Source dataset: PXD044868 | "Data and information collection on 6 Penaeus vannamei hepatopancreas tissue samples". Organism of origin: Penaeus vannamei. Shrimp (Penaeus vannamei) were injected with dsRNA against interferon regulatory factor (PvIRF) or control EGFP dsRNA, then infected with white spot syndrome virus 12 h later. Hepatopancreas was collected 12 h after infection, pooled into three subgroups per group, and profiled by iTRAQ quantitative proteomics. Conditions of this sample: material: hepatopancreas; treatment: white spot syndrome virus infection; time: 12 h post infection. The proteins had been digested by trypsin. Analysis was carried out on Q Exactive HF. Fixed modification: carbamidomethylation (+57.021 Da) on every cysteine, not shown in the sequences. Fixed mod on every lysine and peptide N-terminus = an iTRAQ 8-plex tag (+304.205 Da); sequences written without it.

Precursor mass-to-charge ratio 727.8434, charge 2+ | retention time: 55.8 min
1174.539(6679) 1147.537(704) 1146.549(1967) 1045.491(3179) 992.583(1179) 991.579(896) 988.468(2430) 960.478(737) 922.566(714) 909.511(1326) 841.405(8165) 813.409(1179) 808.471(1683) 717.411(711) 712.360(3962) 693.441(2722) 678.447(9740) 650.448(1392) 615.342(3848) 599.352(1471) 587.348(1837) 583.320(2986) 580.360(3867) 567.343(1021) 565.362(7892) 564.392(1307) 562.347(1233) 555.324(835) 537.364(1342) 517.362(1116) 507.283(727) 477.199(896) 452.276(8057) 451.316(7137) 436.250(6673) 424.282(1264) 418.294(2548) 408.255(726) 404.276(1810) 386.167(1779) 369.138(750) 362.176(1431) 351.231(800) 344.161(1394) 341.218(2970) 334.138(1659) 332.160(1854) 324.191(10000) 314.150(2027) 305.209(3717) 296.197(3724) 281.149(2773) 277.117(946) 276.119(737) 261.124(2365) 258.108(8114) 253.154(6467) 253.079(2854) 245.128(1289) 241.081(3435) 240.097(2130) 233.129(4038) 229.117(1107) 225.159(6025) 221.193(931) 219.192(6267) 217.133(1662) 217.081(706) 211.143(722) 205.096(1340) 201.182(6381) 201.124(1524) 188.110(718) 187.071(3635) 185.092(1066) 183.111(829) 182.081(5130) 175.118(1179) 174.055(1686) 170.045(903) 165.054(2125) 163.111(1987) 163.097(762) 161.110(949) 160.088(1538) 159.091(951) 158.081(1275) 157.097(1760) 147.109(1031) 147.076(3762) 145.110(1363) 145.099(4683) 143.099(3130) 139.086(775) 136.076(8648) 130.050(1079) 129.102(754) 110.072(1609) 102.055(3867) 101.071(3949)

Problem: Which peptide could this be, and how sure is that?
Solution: {"MFEEFGEVY": "99%"}

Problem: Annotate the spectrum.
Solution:
E immonium: 102.06
Y immonium: 136.08
y1: 182.08
y2: 281.15
cleaved tag: 305.21
a1: 408.26
b1: 436.25
a2: 555.32
b2: 583.32
b3: 712.36
a4: 813.41
b4: 841.41
a5: 960.48
b5: 988.47
b6: 1045.49
b7: 1174.54

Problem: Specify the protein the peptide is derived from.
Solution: Putative CUGBP Elav-like family member 2 isoform X2 (C7M84_014862, A0A423SSC8), residues 61 to 69.